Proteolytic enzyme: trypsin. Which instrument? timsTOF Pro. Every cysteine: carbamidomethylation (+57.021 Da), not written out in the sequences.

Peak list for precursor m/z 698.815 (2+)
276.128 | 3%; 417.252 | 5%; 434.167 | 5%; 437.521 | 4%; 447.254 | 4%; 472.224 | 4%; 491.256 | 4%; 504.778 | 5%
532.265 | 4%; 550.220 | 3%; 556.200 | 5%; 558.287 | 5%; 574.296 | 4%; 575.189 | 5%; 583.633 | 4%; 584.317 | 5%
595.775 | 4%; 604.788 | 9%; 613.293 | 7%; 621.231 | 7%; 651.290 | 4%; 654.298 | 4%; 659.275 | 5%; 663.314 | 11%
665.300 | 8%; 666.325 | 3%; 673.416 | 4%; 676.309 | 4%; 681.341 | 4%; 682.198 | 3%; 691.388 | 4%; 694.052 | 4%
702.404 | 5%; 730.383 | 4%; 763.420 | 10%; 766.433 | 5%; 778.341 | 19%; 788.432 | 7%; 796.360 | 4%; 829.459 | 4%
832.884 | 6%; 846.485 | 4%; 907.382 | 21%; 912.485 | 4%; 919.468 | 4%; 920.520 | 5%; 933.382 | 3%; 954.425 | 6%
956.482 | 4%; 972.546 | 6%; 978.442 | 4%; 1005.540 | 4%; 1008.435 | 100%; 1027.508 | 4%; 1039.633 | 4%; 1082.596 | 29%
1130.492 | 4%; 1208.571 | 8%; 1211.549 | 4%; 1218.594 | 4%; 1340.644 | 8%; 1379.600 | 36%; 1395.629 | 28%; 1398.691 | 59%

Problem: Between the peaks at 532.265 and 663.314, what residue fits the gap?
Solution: Observed difference: 131.049. Matching residue: methionine (M). Residue mass: 131.040.

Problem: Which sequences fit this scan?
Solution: GMSITEDMDEIR
Assignment confidence: secure, 99%

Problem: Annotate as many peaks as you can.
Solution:
y8+ 1008.435
y7+ 907.382
y6+ 778.341
y5+ 663.314
y10++ 604.788
y3+ 417.252
y10-H2O++ 595.775
b5-H2O+ 472.224
y4+ 532.265

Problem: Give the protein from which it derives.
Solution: ABC transporter A family member 1 (AM587_10011142, A0A0W8CC09), residues 779 to 790 (other genes whose proteins hold it: 4).

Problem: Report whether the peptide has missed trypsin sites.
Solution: Zero missed sites.

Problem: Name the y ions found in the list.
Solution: y3, y4, y5, y6, y7, y8 and y10.

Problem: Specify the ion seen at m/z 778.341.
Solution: The m/z 778.341 peak is y6+, meaning the last 6 residues (DMDEIR), charge 1+.